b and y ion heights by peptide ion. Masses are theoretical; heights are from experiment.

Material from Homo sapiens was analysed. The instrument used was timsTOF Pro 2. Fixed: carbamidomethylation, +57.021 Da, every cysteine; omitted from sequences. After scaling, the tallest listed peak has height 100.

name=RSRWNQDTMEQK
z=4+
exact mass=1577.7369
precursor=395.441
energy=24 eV
Product m/z,intensity,Annotation
350.686,89,b5^2
400.242,12,b3
404.214,54,y3
414.715,70,b6^2
472.228,100,b7^2
522.752,65,b8^2
535.254,66,y4
586.321,24,b4
636.302,55,y5

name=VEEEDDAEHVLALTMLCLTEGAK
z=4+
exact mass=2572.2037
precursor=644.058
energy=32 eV
Product m/z,intensity,Annotation
275.171,19,y3
389.692,24,y7^2
404.214,27,y4
487.203,22,b4
505.262,32,y5
577.236,27,b10^2
618.346,31,y6
669.296,24,b12^2
717.257,19,b6
776.362,20,b14^2
778.376,100,y7
841.883,28,b15^2
891.460,22,y8
893.466,19,y16^2
928.984,23,y17^2
1022.501,33,y9
1123.549,16,y10
1153.464,19,b10
1266.548,16,b11
1337.586,12,b12
1450.670,12,b13

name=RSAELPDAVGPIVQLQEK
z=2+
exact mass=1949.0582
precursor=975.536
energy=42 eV
Product m/z,intensity,Annotation
557.304,52,b5
645.357,79,y5
769.384,91,b7
939.489,62,b9
1011.583,100,y9
1181.689,54,y11
1206.648,46,b12
1296.716,15,y12
1305.716,56,b13

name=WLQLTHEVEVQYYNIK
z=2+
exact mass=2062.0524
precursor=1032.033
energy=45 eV
Product m/z,intensity,Annotation
428.229,86,b3
537.303,68,y4
541.313,50,b4
779.420,45,b6
828.425,85,y6
908.462,40,b7
1007.531,52,b8
1155.604,100,y9
1235.642,56,b10
1363.700,34,b11

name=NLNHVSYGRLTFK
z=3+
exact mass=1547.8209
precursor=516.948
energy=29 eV
Product m/z,intensity,Annotation
294.181,31,y2
333.172,23,b6^2
342.177,17,b3
361.221,28,y6^2
395.229,28,y3
442.753,27,y7^2
479.236,51,b4
486.269,52,y8^2
508.313,26,y4
521.265,23,b9^2
535.803,68,y9^2
577.807,17,b10^2
578.305,51,b5
604.333,78,y10^2
628.331,66,b11^2
661.354,87,y11^2
664.414,18,y5
665.337,20,b6
701.865,49,b12^2
717.896,100,y12^2
721.436,36,y6
884.499,46,y7
971.531,79,y8
1070.599,29,y9
1255.654,14,b11